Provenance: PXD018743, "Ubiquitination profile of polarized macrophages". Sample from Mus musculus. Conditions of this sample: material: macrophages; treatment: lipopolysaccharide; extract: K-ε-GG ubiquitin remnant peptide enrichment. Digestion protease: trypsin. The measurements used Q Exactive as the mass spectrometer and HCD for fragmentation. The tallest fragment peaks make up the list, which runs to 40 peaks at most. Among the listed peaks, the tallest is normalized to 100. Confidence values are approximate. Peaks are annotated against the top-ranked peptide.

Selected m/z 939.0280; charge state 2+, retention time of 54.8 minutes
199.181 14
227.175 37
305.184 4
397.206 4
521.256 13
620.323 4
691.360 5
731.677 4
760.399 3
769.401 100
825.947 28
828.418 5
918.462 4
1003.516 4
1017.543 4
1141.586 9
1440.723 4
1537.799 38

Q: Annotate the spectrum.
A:
y3 +GTK	305.184
y5 +SE	521.256
y6 +V	620.323
y7 +A	691.360
y8 +H	828.418
y10 +AK(gg)	1141.586
y13 +GEL	1440.723
y14 +P	1537.799
y14^2	769.401
y15^2 +L	825.947
b2 +LL	227.175
y14-18^2	760.399
a2	199.181
LPGE internal	397.206

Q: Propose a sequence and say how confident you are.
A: LLLPGELAK(gg)HAVSEGTK 0.99

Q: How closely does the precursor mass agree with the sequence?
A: We calculate m/z 939.0282, so the error is -0.2 ppm.

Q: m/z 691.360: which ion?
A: m/z 691.360 is due to y7, that is, the last 7 residues (AVSEGTK), charge 1+.

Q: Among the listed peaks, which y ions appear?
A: y3, y5, y6, y7, y8, y10, y13, y14 and y15.

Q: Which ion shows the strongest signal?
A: Peak m/z 769.401 -> y14^2: the last 14 residues (PGELAKHAVSEGTK), charge 2+.